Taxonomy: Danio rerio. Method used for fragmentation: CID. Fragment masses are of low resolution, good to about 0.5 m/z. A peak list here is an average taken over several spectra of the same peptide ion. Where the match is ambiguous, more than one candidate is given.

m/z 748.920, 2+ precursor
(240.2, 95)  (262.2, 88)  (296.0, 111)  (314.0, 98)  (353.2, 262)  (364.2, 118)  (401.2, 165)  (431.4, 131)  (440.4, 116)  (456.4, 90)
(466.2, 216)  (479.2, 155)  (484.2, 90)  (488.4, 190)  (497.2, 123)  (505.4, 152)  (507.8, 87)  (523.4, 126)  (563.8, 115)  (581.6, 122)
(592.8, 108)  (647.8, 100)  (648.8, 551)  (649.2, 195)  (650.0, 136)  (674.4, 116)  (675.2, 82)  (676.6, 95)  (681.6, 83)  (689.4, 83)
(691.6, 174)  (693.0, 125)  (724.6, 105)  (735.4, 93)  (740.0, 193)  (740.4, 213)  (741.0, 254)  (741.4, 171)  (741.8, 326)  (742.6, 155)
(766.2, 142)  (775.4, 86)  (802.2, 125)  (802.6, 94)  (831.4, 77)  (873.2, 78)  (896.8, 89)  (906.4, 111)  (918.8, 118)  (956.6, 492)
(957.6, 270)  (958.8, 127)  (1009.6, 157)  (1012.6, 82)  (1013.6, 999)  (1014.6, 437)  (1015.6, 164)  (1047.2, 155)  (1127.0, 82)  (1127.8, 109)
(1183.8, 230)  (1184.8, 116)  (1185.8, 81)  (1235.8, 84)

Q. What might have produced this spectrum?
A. TVLGIGPGQADLIDK, secure

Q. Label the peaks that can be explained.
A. 1013.6 y10; 648.8 y13 2+; 956.6 y9; 1014.6 y10 iso1; 957.6 y9 iso1; 353.2 b4-H2O; 1183.8 y12; 740.0 parent-H2O 2+; 488.4 y4; 1009.6 b11; 523.4 b6-H2O; 674.4 y6; 1184.8 y12 iso1; 802.6 y7; 456.4 a5; 262.2 y2; 1235.8 b13